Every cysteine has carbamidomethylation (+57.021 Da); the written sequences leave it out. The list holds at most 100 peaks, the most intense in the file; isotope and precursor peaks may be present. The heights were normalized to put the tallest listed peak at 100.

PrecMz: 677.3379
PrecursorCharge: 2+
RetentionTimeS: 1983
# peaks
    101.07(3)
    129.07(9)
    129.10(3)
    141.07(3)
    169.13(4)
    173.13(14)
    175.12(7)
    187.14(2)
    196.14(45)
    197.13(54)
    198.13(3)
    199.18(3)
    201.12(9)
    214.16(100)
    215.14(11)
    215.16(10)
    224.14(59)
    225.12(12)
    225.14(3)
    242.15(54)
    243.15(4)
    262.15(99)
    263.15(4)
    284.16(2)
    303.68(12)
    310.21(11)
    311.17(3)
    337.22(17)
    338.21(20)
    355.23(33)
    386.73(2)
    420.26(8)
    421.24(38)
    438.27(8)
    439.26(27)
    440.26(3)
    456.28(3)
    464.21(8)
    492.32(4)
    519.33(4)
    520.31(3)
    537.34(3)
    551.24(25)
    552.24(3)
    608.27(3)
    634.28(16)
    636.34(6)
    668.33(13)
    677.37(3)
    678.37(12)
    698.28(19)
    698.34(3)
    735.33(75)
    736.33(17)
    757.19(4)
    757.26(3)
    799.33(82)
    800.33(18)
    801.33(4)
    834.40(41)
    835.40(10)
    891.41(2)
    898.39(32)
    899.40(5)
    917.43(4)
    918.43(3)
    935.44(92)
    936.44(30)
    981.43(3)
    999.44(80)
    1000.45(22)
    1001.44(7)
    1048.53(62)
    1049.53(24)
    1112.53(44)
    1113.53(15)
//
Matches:
  QLITVTM[Oxidation]SSDSR: 0.99
Modified residues: oxidation on M7; Precursor error: +0.5 ppm; Explained intensity: 87%; From protein: Pyruvate dehydrogenase protein X component, mitochondrial (PDHX, O00330); Taxon: Homo sapiens; Residues the ladder does not order: Q1-L2, S9-D10
Peaks accounted for: a2 214.16; y2 262.15; y9-CH4SO 935.44; y7 799.33; y9 999.44; y7-CH4SO 735.33; y10-CH4SO 1048.53; b2-H2O 224.14; b2 242.15; internal-IT-H2O 197.13; y10 1112.53; y8-CH4SO 834.40; b3 355.23; y8 898.39; y9-CH4SO iso1 936.44; b4-NH3 439.26; y5 551.24; y10-CH4SO iso1 1049.53; y9 iso1 1000.45; b3-NH3 338.21; y6 698.28; y7 iso1 800.33; y7-CH4SO iso1 736.33; b3-H2O 337.22; y6-CH4SO 634.28; y10 iso1 1113.53; internal-TV-CO 173.13; parent-H2O++ 668.33; b2-NH3 225.12; internal-IT 215.14; y8-CH4SO iso1 835.40; a2 iso1 215.16; internal-TV 201.12; b4-H2O 438.27; y4 464.21; y9 iso2 1001.44; y1 175.12; y8 iso1 899.40; b2 iso1 243.15; y7 iso2 801.33; y2 iso1 263.15; b4-NH3 iso1 440.26; y5 iso1 552.24; b4 456.28; b5-H2O 537.34; internal-IT-H2O iso1 198.13; a1 101.07; y9-H2O 981.43; b2-H2O iso1 225.14; internal-IT-CO 187.14

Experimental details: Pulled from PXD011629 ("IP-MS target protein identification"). The sample: material: SDS-PAGE gel band of immunoprecipitate; treatment: immunoprecipitation with monoclonal antibody; extract: antibody pull-down, in-gel digest. Digestion was done with trypsin. Fragmentation: HCD.